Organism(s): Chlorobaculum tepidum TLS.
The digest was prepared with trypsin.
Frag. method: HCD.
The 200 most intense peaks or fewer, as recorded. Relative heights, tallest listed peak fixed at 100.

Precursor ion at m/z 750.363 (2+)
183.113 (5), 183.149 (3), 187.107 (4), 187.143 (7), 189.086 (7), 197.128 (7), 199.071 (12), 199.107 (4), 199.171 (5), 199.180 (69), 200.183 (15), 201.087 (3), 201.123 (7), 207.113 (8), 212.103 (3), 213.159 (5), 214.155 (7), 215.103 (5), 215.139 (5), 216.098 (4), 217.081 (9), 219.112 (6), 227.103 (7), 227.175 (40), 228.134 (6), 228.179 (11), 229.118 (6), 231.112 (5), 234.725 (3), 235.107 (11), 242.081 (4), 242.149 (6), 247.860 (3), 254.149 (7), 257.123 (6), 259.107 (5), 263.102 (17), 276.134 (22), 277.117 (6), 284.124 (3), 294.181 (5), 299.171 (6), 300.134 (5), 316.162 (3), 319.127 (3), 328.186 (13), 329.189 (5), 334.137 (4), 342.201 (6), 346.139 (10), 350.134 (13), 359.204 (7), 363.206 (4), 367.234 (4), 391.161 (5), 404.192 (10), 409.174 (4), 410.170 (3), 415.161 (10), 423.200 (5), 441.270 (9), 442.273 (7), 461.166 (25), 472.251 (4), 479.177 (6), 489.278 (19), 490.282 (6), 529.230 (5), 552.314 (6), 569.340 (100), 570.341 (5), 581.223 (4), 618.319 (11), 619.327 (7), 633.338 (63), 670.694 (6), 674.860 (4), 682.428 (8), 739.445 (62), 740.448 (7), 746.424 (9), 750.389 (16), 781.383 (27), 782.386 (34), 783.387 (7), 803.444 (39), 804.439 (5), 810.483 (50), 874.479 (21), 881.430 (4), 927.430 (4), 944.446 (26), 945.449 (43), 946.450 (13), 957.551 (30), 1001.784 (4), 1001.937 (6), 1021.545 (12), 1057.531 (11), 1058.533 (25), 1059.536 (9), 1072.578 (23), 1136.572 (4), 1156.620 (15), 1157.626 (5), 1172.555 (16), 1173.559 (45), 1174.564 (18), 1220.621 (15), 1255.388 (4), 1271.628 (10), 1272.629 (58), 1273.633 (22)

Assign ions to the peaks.
mz,ion
189.09,a2
199.07,b2-18
217.08,b2
346.14,b3-18
359.20,y3-64
423.20,y3
461.17,b4-18
479.18,b4
569.34,y5-64
570.34,y5-64 isotope
633.34,y5
739.45,y7-64
740.45,y7-64 isotope
746.42,y6
803.44,y7
810.48,y8-64
874.48,y8
957.55,y9-64
1021.55,y9
1072.58,y10-64
1136.57,y10

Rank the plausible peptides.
{"ESFDFAGIPITM[Oxidation]R": 0.99}
Likely also present: LIVDLYYEGGLSR (2+, m/z 749.40): b2 227.18, b4 441.27, y5 489.28, y6 618.32, y7 781.38, y8 944.45, y9 1057.53, y10 1172.56, y11 1271.63